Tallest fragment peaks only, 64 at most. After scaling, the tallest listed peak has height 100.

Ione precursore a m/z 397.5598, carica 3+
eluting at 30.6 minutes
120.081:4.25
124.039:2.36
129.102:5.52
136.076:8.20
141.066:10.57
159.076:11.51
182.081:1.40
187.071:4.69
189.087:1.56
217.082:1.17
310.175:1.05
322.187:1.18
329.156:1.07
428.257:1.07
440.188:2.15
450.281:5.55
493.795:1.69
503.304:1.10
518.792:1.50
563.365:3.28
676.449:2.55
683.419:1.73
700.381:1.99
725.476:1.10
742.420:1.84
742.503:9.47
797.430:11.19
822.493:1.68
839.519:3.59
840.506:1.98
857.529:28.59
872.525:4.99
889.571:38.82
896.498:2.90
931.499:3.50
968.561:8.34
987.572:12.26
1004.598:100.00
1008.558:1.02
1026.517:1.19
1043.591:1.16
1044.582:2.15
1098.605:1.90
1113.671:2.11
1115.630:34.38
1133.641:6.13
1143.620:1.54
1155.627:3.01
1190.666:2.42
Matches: {"GEDGRILKRF": 0.99}
Formula: C52H87N17O15
Calculated mass: 1189.6568 Da
Precursor error: +0.7 ppm
Share of listed intensity explained: 63%
Organism: Homo sapiens
Measured neutral mass: 1189.658 Da
Order not shown by the fragments: G4-R5, R9-F10
Annotation:
120.081,imm F
159.076,a2
187.071,b2
322.187,y2
329.156,int. DGR
450.281,y3
493.795,y8-H2O++
563.365,y4
676.449,y5
889.571,y7
987.572,y8-NH3
1004.598,y8
1008.558,b9-NH3
1115.630,y9-H2O
1133.641,y9
1190.666,prec

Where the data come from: The sample analysed here came from Homo sapiens. Conditions of this sample: strain: C8166; material: T cell line cells; treatment: uninfected; extract: HLA class I-bound peptides (W6/32 immunoprecipitation). No protease was added before measurement. What were the spectra measured on? Orbitrap Fusion Lumos.